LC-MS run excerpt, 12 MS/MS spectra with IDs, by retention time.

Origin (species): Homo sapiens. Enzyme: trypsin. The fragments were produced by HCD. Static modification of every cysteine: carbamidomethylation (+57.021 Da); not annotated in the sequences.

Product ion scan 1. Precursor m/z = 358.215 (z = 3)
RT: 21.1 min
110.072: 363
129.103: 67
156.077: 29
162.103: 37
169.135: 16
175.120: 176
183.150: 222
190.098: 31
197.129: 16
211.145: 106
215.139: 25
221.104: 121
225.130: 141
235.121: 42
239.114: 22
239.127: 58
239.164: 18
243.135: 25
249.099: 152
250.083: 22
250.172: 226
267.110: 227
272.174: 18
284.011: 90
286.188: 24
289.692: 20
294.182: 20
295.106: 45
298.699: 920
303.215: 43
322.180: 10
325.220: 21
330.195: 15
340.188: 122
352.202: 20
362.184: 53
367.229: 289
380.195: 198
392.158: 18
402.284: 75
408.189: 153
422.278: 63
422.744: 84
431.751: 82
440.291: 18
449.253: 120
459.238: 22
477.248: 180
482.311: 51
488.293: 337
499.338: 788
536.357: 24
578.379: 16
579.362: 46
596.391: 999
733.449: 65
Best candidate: PLEHPPVKR (confidence 99%)
Bond coverage: 8 of 8
Ions assigned: 175.120 y1 +R, 303.215 y2 +K, 402.284 y3 +V, 499.338 y4 +P, 250.172 y4^2, 596.391 y5 +P, 298.699 y5^2, 733.449 y6 +H, 367.229 y6^2, 431.751 y7^2 +E, 488.293 y8^2 +L, 211.145 b2 +PL, 340.188 b3 +E, 477.248 b4 +H, 239.127 b4^2, 286.188 y2-17, 482.311 y4-17, 579.362 y5-17, 422.744 y7-18^2, 322.180 b3-18, 459.238 b4-18, 183.150 a2, 449.253 a4, 169.135 internal PV-28, 197.129 internal PV, 215.139 internal LE-28, 235.121 internal HP, 239.114 internal EH-28, 243.135 internal LE, 249.099 internal EH-18, 267.110 internal EH, 294.182 internal PPV, 362.184 internal LEH-18, 380.195 internal LEH, 422.278 internal PPVK, 110.072 immonium H

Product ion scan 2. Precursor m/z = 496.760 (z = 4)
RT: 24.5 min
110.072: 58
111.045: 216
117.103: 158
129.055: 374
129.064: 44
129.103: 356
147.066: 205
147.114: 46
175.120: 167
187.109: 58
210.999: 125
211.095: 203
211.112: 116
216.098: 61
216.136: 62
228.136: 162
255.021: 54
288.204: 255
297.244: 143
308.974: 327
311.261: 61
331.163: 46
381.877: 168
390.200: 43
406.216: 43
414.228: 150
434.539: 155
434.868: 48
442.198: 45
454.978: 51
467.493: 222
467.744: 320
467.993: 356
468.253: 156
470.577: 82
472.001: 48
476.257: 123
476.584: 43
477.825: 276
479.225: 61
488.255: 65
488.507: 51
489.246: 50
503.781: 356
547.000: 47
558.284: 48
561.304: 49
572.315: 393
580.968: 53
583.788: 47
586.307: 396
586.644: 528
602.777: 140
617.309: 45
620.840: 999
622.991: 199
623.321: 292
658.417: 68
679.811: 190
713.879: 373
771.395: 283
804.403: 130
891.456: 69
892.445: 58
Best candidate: VQSKDWPHAGRPAHELR (confidence 90%)
Bond coverage: 8 of 16
Ions assigned: 175.120 y1 +R, 288.204 y2 +L, 503.781 y9^2, 572.315 y10^2 +H, 381.877 y10^3, 620.840 y11^2 +P, 414.228 y11^3, 713.879 y12^2 +W, 476.257 y12^3, 771.395 y13^2 +D, 586.307 y15^3 +SK, 228.136 b2 +VQ, 558.284 b5 +SKD, 211.112 b2-17, 623.321 b11-17^2, 216.098 internal QS, 216.136 internal SK, 331.163 internal SKD, 110.072 immonium H, 586.644 y15^3 iso1

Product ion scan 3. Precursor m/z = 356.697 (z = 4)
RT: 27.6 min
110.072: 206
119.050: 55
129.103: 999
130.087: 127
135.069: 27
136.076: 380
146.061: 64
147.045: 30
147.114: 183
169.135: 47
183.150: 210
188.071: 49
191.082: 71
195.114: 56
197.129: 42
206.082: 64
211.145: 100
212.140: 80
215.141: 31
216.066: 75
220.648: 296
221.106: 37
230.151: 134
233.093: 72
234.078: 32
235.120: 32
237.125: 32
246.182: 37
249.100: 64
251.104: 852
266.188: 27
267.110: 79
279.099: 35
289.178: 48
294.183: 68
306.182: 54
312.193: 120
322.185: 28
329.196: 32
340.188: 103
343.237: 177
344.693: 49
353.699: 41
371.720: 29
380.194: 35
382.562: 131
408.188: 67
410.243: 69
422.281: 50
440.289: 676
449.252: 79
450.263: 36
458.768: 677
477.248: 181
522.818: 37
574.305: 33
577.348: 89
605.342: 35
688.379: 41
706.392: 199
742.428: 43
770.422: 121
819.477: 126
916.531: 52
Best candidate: DYTKPLEHPPVK (confidence 99%)
Bond coverage: 10 of 11
Ions assigned: 147.114 y1 +K, 246.182 y2 +V, 343.237 y3 +P, 440.289 y4 +P, 220.648 y4^2, 577.348 y5 +H, 289.178 y5^2, 706.392 y6 +E, 353.699 y6^2, 819.477 y7 +L, 410.243 y7^2, 916.531 y8 +P, 458.768 y8^2, 306.182 y8^3, 522.818 y9^2 +K, 382.562 y10^3 +T, 279.099 b2 +DY, 129.103 y1-18, 130.087 y1-17, 422.281 y4-18, 688.379 y6-18, 344.693 y6-18^2, 251.104 a2, 169.135 internal PV-28, 183.150 internal PL-28, 195.114 internal PP, 197.129 internal PV, 211.145 internal PL, 212.140 internal TK-18, 230.151 internal TK, 235.120 internal HP, 249.100 internal EH-18, 267.110 internal EH, 294.183 internal PPV, 340.188 internal PLE, 380.194 internal LEH, 477.248 internal PLEH, 574.305 internal PLEHP, 110.072 immonium H, 136.076 immonium Y

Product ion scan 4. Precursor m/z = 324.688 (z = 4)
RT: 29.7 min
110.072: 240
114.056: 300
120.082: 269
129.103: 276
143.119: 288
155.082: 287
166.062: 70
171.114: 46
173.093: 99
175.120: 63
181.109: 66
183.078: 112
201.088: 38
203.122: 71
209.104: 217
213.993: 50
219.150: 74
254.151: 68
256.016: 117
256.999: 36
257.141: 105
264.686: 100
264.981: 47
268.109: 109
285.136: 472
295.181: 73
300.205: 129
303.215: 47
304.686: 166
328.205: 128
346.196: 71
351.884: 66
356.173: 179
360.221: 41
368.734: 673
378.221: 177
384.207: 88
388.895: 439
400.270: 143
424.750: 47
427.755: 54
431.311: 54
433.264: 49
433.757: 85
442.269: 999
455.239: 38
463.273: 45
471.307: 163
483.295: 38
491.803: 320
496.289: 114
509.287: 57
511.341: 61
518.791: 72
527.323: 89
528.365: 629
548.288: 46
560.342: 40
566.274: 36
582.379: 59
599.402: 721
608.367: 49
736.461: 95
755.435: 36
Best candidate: [Acetyl]-AEAVFHAPKRK (confidence 99%)
Bond coverage: 9 of 10
Ions assigned: 303.215 y2 +RK, 431.311 y3 +K, 528.365 y4 +P, 264.686 y4^2, 599.402 y5 +A, 300.205 y5^2, 736.461 y6 +H, 368.734 y6^2, 442.269 y7^2 +F, 295.181 y7^3, 491.803 y8^2 +V, 328.205 y8^3, 527.323 y9^2 +A, 351.884 y9^3, 114.056 b1 +[Acetyl]-A, 129.103 y1-18, 511.341 y4-17, 582.379 y5-17, 360.221 y6-17^2, 433.757 y7-17^2, 483.295 y8-17^2, 143.119 internal AV-28, 171.114 internal AV, 173.093 internal EA-28, 181.109 internal HA-28, 183.078 internal EA-18, 201.088 internal EA, 209.104 internal HA, 257.141 internal FH-28, 285.136 internal FH, 356.173 internal FHA, 384.207 internal VFH, 455.239 internal AVFH, 110.072 immonium H, 120.082 immonium F

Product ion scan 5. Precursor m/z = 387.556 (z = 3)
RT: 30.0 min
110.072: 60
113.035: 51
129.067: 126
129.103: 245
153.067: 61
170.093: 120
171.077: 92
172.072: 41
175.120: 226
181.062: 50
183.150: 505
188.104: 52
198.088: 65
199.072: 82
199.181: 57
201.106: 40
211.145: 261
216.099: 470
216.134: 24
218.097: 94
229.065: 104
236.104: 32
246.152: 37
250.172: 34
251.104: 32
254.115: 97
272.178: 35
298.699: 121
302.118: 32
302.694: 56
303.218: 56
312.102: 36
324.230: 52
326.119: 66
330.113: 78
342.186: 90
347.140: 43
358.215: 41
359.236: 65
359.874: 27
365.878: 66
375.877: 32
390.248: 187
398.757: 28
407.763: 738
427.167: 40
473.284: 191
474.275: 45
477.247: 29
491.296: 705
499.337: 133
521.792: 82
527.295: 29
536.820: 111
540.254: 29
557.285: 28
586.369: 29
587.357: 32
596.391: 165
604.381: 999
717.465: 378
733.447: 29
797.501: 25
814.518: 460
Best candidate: TNMPIITSKR (confidence 99%)
Bond coverage: 8 of 9
Ions assigned: 175.120 y1 +R, 303.218 y2 +K, 390.248 y3 +S, 491.296 y4 +T, 246.152 y4^2, 604.381 y5 +I, 302.694 y5^2, 717.465 y6 +I, 359.236 y6^2, 814.518 y7 +P, 407.763 y7^2, 272.178 y7^3, 473.284 y8^2 +M, 216.099 b2 +TN, 347.140 b3 +M, 586.369 y5-18, 587.357 y5-17, 398.757 y7-18^2, 521.792 y9-17^2, 198.088 b2-18, 199.072 b2-17, 330.113 b3-17, 427.167 b4-17, 540.254 b5-17, 188.104 a2, 183.150 internal PI-28, 211.145 internal PI, 216.134 internal SK, 324.230 internal PII, 342.186 internal MPI

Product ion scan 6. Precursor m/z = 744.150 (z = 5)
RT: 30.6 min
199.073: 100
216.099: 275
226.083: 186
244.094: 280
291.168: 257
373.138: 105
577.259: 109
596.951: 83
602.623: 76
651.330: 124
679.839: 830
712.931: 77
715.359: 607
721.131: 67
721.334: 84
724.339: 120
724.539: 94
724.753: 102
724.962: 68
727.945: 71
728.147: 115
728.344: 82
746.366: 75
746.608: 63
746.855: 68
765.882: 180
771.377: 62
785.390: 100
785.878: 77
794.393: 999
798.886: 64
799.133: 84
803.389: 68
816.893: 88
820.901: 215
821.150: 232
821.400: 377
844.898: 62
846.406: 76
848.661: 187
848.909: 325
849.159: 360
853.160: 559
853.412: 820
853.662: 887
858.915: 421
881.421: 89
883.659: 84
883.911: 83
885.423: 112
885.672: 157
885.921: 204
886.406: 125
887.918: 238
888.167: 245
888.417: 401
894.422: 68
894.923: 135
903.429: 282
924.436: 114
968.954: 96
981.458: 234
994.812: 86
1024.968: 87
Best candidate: NEEAQVHDKLNSGM[Oxidation]VSNMEGTAGGERPSVVNGDSGK (confidence 90%)
Bond coverage: 14 of 35
Ions assigned: 291.168 y3 +SGK, 577.259 y6 +NGD, 651.330 y13^2, 679.839 y14^2 +G, 715.359 y15^2 +A, 765.882 y16^2 +T, 794.393 y17^2 +G, 858.915 y18^2 +E, 924.436 y19^2 +M, 981.458 y20^2 +N, 1024.968 y21^2 +S, 721.334 y35^5, 244.094 b2 +NE, 373.138 b3 +E, 785.390 y17-18^2, 785.878 y17-17^2, 226.083 b2-18, 216.099 a2

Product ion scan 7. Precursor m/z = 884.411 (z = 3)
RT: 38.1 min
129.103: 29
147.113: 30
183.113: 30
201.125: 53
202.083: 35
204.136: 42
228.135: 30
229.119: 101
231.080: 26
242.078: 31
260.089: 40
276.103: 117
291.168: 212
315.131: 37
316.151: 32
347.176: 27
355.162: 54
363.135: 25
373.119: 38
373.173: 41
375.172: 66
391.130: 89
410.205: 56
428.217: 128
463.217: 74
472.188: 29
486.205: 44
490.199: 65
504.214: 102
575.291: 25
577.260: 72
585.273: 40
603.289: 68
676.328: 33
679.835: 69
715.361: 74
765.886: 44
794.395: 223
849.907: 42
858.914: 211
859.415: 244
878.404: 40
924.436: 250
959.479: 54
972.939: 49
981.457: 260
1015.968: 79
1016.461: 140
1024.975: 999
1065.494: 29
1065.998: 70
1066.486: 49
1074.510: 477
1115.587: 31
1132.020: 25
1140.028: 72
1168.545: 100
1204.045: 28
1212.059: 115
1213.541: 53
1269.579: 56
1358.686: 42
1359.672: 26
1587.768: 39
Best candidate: LN[Deamidated]SGMVSNMEGTAGGERPSVVNGDSGK (confidence 99%)
Bond coverage: 21 of 26
Ions assigned: 147.113 y1 +K, 204.136 y2 +G, 291.168 y3 +S, 463.217 y5 +GD, 577.260 y6 +N, 676.328 y7 +V, 959.479 y10 +PSV, 1115.587 y11 +R, 1358.686 y14 +GGE, 679.835 y14^2, 715.361 y15^2 +A, 765.886 y16^2 +T, 1587.768 y17 +G, 794.395 y17^2, 858.914 y18^2 +E, 924.436 y19^2 +M, 981.457 y20^2 +N, 1024.975 y21^2 +S, 1074.510 y22^2 +V, 1140.028 y23^2 +M, 1168.545 y24^2 +G, 1212.059 y25^2 +S, 1269.579 y26^2 +N[Deamidated], 229.119 b2 +LN[Deamidated], 316.151 b3 +S, 373.173 b4 +G, 504.214 b5 +M, 603.289 b6 +V, 129.103 y1-18, 849.907 y18-18^2, 972.939 y20-17^2, 1015.968 y21-18^2, 1016.461 y21-17^2, 1065.494 y22-18^2, 1065.998 y22-17^2, 355.162 b4-18, 486.205 b5-18, 585.273 b6-18, 201.125 a2, 575.291 a6, 878.404 parent-18^3, 202.083 internal SN, 242.078 internal N[Deamidated]SG-18, 260.089 internal N[Deamidated]SG, 276.103 internal SGM, 315.131 internal AGGE, 375.172 internal SGMV, 391.130 internal N[Deamidated]SGM, 859.415 y18^2 iso1

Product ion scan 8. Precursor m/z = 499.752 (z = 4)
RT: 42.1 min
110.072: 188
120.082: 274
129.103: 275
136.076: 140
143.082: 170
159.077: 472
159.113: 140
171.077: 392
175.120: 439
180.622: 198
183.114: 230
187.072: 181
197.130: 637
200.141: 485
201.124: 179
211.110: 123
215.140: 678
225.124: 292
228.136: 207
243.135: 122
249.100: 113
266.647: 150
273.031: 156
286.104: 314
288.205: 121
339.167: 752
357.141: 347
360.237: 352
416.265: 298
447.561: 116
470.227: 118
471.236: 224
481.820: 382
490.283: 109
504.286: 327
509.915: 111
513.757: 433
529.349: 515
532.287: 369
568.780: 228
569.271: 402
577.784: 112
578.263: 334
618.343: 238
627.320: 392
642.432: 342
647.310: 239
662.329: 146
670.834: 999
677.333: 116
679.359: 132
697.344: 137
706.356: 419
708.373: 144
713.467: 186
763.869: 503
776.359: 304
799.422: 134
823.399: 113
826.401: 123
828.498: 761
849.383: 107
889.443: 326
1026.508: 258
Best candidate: Q[Deamidated]LNLDASVQHLEDGDGKR (confidence 90%); else QLN[Deamidated]LDASVQHLEDGDGKR (confidence 5%)
Same sequence; the site is what is uncertain.
Bond coverage: 13 of 17
Ions assigned for the first candidate: 175.120 y1 +R, 360.237 y3 +GK, 180.622 y3^2, 532.287 y5 +GD, 266.647 y5^2, 647.310 y6 +D, 776.359 y7 +E, 889.443 y8 +L, 1026.508 y9 +H, 513.757 y9^2, 577.784 y10^2 +Q, 627.320 y11^2 +V, 670.834 y12^2 +S, 447.561 y12^3, 706.356 y13^2 +A, 471.236 y13^3, 763.869 y14^2 +D, 243.135 b2 +Q[Deamidated]L, 568.780 y10-18^2, 569.271 y10-17^2, 662.329 y12-17^2, 697.344 y13-18^2, 225.124 b2-18, 339.167 b3-18, 215.140 a2, 159.077 internal AS, 187.072 internal DA, 200.141 internal LN-28, 228.136 internal LN, 110.072 immonium H

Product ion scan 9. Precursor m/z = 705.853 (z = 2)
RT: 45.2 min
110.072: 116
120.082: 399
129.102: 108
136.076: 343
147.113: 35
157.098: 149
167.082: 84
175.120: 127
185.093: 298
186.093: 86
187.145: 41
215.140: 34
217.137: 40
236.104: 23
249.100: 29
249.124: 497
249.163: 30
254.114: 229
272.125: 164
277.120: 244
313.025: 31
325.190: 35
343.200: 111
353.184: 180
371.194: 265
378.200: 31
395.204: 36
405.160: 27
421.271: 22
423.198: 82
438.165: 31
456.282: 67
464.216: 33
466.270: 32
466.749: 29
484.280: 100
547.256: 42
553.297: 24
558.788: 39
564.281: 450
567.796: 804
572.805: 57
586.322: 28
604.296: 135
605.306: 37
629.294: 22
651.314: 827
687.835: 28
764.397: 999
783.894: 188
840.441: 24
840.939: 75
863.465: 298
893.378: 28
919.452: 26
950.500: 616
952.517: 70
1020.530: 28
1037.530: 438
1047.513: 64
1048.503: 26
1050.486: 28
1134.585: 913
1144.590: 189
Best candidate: FQ[Deamidated]PSSVLSPYER (confidence 99%)
Bond coverage: 8 of 11
Ions assigned: 175.120 y1 +R, 564.281 y4 +PYE, 651.314 y5 +S, 764.397 y6 +L, 863.465 y7 +V, 950.500 y8 +S, 1037.530 y9 +S, 1134.585 y10 +P, 567.796 y10^2, 277.120 b2 +FQ[Deamidated], 547.256 y4-17, 466.749 y8-18^2, 558.788 y10-18^2, 629.294 b6-18, 249.124 a2, 157.098 internal PS-28, 167.082 internal PS-18, 185.093 internal PS, 254.114 internal PSS-18, 272.125 internal PSS, 371.194 internal PSSV, 484.280 internal PSSVL, 120.082 immonium F, 136.076 immonium Y

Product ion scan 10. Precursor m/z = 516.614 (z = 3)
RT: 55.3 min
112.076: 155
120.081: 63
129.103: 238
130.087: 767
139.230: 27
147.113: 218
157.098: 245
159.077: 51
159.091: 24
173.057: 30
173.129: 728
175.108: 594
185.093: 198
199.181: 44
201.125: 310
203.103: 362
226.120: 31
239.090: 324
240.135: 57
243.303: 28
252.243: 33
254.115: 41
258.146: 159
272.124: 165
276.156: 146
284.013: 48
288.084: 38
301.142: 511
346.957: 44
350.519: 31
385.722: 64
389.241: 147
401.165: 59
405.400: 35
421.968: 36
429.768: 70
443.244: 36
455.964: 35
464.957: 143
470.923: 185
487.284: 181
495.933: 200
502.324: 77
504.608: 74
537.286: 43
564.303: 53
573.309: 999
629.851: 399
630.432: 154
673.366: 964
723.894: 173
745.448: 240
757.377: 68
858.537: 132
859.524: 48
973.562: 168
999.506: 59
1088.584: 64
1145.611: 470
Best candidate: TTSLGDDLDKLLEK (confidence 99%)
Bond coverage: 12 of 13
Ions assigned: 147.113 y1 +K, 276.156 y2 +E, 389.241 y3 +L, 502.324 y4 +L, 745.448 y6 +DK, 858.537 y7 +L, 429.768 y7^2, 973.562 y8 +D, 487.284 y8^2, 1088.584 y9 +D, 1145.611 y10 +G, 573.309 y10^2, 629.851 y11^2 +L, 673.366 y12^2 +S, 723.894 y13^2 +T, 203.103 b2 +TT, 129.103 y1-18, 130.087 y1-17, 258.146 y2-18, 564.303 y10-18^2, 185.093 b2-18, 272.124 b3-18, 175.108 a2, 173.057 internal GD, 173.129 internal SL-28, 201.125 internal SL, 288.084 internal GDD, 401.165 internal LGDD

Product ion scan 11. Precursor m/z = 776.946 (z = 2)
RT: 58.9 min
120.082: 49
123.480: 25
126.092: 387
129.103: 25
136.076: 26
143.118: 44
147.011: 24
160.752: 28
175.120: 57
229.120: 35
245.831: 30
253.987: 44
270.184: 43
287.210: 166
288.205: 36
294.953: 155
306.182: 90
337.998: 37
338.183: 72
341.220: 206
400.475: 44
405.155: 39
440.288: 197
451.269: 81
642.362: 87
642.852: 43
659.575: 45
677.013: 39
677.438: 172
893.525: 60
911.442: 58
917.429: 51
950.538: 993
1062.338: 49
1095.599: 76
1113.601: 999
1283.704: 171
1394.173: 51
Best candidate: VGLK[Acetyl]YGTDLLLYR (confidence 85%); else [Acetyl]-VGLKYGTDLLLYR (confidence 10%)
Same sequence; the site is what is uncertain.
Bond coverage: 8 of 12
Ions assigned for the first candidate: 175.120 y1 +R, 338.183 y2 +Y, 451.269 y3 +L, 677.438 y5 +LL, 893.525 y7 +TD, 950.538 y8 +G, 1113.601 y9 +Y, 1283.704 y10 +K[Acetyl], 642.362 y10^2, 270.184 b3 +VGL, 440.288 b4 +K[Acetyl], 1095.599 y9-18, 129.103 a2, 229.120 internal DL, 341.220 internal GLK[Acetyl], 126.092 immonium K(ac)-17, 136.076 immonium Y, 143.118 immonium K(ac)

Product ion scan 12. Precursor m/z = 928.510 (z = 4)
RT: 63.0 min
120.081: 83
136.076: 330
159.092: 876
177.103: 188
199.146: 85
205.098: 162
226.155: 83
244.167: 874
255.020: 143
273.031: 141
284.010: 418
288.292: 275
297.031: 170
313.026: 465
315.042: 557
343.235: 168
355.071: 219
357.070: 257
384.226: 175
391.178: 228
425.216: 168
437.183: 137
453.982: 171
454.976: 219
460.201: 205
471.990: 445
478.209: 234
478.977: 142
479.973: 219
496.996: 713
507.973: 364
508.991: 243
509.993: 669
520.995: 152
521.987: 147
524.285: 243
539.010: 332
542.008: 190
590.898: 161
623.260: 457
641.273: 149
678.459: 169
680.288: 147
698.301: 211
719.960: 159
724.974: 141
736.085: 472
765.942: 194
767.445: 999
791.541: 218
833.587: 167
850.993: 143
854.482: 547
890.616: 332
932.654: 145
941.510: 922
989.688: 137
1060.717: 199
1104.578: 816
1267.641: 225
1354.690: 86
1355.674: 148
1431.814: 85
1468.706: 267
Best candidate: GFWSYGPVILVVLVVAVVASSVNSYYSSPAQQVPK (confidence 90%)
Bond coverage: 15 of 34
Ions assigned: 244.167 y2 +PK, 343.235 y3 +V, 767.445 y7, 384.226 y7^2, 854.482 y8 +S, 941.510 y9 +S, 1104.578 y10 +Y, 1267.641 y11 +Y, 1354.690 y12 +S, 1468.706 y13 +N, 205.098 b2 +GF, 391.178 b3 +W, 478.209 b4 +S, 641.273 b5 +Y, 698.301 b6 +G, 1431.814 b13, 226.155 y2-18, 460.201 b4-18, 623.260 b5-18, 680.288 b6-18, 177.103 a2, 199.146 internal VV, 425.216 internal PAQQ, 437.183 internal WSY, 524.285 internal PAQQV, 120.081 immonium F, 136.076 immonium Y, 159.092 immonium W